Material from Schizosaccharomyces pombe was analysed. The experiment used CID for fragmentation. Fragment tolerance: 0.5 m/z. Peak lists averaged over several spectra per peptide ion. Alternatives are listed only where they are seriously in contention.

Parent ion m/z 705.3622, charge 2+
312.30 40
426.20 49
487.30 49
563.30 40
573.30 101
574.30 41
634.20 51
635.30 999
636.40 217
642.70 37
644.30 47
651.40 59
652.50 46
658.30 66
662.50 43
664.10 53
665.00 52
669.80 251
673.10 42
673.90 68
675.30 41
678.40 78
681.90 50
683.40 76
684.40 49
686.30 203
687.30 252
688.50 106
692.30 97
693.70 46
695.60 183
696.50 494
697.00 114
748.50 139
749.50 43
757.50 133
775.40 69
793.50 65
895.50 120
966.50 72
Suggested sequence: ASVADAFLPPEHR (confidence 0.99)
Theoretical neutral mass: 1408.7099 Da; Cleavages seen: 6 of 12; From protein: Dolichyl-phosphate-mannose--protein mannosyltransferase 1 (ogm1, O13898); Residues the ladder does not order: S2-D5, P9-E11, H12-R13
Fragment ions: 312.30 -> y2, 426.20 -> b5-H2O, 487.30 -> a6, 635.30 -> y5, 636.40 -> y5 M+1, 644.30 -> b7-H2O, 669.80 -> y12++, 696.50 -> prec-H2O++, 748.50 -> y6, 749.50 -> y6 M+1, 757.50 -> b8-H2O, 775.40 -> b8, 895.50 -> y7, 966.50 -> y8